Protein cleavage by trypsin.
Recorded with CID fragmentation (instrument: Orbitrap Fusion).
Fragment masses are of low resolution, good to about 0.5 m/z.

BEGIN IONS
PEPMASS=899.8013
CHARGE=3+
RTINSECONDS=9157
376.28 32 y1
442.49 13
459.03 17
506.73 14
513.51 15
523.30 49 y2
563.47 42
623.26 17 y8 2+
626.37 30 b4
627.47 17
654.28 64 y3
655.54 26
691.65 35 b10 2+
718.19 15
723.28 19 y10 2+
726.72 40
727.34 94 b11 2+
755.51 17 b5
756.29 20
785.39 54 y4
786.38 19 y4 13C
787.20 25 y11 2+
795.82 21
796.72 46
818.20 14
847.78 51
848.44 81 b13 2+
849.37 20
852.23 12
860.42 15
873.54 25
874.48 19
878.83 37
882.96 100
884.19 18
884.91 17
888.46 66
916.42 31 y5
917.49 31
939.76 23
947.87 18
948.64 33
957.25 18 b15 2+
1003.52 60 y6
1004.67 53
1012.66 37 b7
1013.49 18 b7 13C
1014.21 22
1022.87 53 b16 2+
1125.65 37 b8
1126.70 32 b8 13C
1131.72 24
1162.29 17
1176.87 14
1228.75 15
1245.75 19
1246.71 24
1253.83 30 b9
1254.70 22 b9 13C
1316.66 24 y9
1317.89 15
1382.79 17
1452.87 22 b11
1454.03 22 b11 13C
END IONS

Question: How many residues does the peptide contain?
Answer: Its length is 19 residues.

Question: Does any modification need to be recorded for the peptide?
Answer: Yes. To be listed: a TMT 6/10/11-plex tag on the N-terminus, oxidation on M18 and a TMT 6/10/11-plex tag on K19.

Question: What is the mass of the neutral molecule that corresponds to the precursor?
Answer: Mass (neutral) 2696.382 Da, computed as (m/z − 1.00728) × 3.

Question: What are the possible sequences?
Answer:
  [TMT6plex]-IAVIEQELQQANQSMMMM[Oxidation]K[TMT6plex], very likely, 95%

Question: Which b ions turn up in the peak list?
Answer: b4, b5, b7, b8, b9, b10, b11, b13, b15 and b16.

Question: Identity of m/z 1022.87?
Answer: At m/z 1022.87: b16 2+, corresponding to the first 16 residues (IAVIEQELQQANQSMM), charge 2+.

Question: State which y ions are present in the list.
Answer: y1, y2, y3, y4, y5, y6, y8, y9, y10 and y11.

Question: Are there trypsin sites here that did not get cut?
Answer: No.